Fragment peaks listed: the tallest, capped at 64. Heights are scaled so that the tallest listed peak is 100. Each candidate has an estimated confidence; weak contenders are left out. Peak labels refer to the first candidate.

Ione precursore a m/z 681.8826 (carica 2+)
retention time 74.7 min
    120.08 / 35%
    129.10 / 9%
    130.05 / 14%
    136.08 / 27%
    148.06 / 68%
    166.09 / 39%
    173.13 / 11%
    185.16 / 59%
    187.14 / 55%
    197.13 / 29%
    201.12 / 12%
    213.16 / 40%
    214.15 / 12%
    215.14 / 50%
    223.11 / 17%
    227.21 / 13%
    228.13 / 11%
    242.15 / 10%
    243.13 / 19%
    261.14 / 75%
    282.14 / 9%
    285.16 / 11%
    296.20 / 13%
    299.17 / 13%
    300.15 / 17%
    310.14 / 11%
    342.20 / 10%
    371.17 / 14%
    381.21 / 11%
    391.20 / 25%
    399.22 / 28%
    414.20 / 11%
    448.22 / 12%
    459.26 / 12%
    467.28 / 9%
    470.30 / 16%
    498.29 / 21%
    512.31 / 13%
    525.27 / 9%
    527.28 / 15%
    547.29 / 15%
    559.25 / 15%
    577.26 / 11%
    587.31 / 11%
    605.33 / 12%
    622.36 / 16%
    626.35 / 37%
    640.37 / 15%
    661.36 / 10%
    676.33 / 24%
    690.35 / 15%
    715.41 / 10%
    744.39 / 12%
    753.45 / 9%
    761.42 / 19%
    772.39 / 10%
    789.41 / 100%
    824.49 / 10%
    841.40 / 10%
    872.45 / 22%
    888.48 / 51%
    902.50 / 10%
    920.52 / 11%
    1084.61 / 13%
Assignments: 130.05 y1-H2O, 136.08 imm Y, 148.06 y1, 185.16 a2, 187.14 internal-LT-CO, 197.13 internal-LT-H2O, 213.16 b2, 215.14 internal-LT, 228.13 internal-VQ, 243.13 y2-H2O, 261.14 y2, 282.14 internal-LEG-H2O, 285.16 internal-GVQ, 300.15 internal-LEG, 342.20 b3, 381.21 b4-H2O, 391.20 internal-VQY, 399.22 b4, 414.20 internal-EGVQ, 448.22 internal-GVQY, 470.30 a5, 498.29 b5, 626.35 b6, 761.42 a7, 772.39 b7-NH3, 789.41 b7, 888.48 b8, 1084.61 b10-H2O
Peptide matches: {"VLEGVQYVLTLE": "99%"}
Molecular formula: C63H103N13O20 | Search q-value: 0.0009 | Termini: one end was not made by the enzyme | Order taken from the database: V1-L2, L9-T10

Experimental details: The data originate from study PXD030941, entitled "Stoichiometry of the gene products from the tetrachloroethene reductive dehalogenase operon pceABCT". Proteins were cut into peptides with trypsin. Measured on Orbitrap Exploris 480.